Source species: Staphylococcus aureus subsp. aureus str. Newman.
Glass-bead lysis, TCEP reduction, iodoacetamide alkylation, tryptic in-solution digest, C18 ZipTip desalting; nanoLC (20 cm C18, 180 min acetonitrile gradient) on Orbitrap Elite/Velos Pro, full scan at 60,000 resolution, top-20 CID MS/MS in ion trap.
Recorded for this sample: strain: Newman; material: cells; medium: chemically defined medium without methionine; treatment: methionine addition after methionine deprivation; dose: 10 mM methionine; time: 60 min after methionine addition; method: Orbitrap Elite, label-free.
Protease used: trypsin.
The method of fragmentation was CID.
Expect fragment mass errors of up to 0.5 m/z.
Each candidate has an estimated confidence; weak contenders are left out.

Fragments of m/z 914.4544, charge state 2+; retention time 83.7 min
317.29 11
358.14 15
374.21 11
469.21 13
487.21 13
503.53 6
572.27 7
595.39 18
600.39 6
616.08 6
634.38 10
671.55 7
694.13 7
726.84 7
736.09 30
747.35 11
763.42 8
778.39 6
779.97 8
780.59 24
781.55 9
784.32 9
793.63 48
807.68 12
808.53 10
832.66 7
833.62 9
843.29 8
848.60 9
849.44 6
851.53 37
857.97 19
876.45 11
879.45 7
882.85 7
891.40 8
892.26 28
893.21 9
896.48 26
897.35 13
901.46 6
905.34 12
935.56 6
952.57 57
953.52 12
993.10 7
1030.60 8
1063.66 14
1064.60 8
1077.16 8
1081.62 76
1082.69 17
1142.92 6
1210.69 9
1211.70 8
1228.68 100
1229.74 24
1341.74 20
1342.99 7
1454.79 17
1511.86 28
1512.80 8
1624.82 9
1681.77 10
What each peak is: [(317.29, "y3"), (358.14, "b3"), (469.21, "b4-H2O"), (487.21, "b4"), (572.27, "a5"), (595.39, "y5"), (600.39, "b5"), (671.55, "y11^2+"), (726.84, "y12-H2O^2+"), (736.09, "y12^2+"), (747.35, "b6"), (763.42, "y6-NH3"), (780.59, "y6"), (781.55, "y6 13C"), (793.63, "y13^2+"), (851.53, "y7"), (857.97, "y14^2+"), (876.45, "b7"), (905.34, "p-H2O^2+"), (935.56, "y8-NH3"), (952.57, "y8"), (953.52, "y8 13C"), (1030.60, "b9-H2O"), (1063.66, "y9-H2O"), (1081.62, "y9"), (1082.69, "y9 13C"), (1210.69, "y10-H2O"), (1228.68, "y10"), (1229.74, "y10 13C"), (1341.74, "y11"), (1511.86, "b12"), (1512.80, "b12 13C"), (1681.77, "b14")]
Candidates, best first:
1. IEDELFETAK(+57.02)YDGIK 0.60
2. IEDELFETAKYDGIK(+57.02) 0.05
3. IEDELFETAKYD(+57.02)GIK 0.05
Too few site-determining ions to place the modification firmly.